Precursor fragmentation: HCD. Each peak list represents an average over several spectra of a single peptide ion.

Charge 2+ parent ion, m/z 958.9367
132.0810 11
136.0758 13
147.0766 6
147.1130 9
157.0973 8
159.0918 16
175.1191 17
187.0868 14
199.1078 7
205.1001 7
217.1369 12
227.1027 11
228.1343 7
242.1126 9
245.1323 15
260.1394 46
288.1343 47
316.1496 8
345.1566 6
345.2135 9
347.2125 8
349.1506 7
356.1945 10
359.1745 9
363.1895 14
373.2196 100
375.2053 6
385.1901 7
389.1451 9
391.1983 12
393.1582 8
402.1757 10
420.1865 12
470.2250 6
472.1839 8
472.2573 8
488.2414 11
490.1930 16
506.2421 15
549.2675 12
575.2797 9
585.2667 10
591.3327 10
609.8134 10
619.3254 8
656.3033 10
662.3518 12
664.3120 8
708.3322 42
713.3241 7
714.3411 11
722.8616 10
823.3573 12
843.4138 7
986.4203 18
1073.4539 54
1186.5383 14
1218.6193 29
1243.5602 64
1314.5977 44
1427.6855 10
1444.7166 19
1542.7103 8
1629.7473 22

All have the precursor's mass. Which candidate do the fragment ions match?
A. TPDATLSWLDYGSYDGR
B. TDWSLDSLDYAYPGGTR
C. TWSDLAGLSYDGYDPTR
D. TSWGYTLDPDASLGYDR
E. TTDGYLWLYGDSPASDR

C
b and y ions matched: 2 for A, 5 for B, 16 for C, 2 for D and 2 for E.

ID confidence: high, 99%
Peak labels: 136.0758 [imm Y], 159.0918 [imm W], 175.1191 [y1+], 199.1078 [int PT], 260.1394 [a2+], 288.1343 [b2+], 316.1496 [int SDL], 356.1945 [y3-NH3+], 373.2196 [y3+], 389.1451 [int WSD], 472.1839 [b4-H2O+], 488.2414 [y4+], 490.1930 [b4+], 585.2667 [b5-H2O+], 656.3033 [b6-H2O+], 708.3322 [y6+], 713.3241 [b7-H2O+], 714.3411 [y13++], 823.3573 [y7+], 986.4203 [y8+], 1073.4539 [y9+], 1186.5383 [y10+], 1243.5602 [y11+], 1314.5977 [y12+], 1427.6855 [y13+], 1542.7103 [y14+], 1629.7473 [y15+]